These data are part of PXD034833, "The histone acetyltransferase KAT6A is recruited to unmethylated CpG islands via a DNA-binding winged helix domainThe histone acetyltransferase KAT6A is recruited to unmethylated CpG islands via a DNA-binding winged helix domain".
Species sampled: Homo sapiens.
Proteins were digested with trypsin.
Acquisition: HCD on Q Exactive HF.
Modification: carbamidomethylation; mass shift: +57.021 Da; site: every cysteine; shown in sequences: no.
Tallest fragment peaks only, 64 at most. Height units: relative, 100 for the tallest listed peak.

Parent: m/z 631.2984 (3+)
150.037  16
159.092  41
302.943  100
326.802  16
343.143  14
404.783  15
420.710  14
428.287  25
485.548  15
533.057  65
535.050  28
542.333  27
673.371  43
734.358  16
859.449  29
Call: CSLKGGNNDSWMNPLAK
Estimated probability: 90%
Other possibilities: none
Formula: C79H126N24O26S2 | Cleavages seen: 4 of 16 | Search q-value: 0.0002 | From protein: Trinucleotide repeat-containing gene 6B protein (TNRC6B, Q9UPQ9) | Organism: Homo sapiens
Assignments: y6+ = 673.371 | imm W = 159.092 | y7+ = 859.449 | y5+ = 542.333 | y4+ = 428.287 | b3-H2O+ = 343.143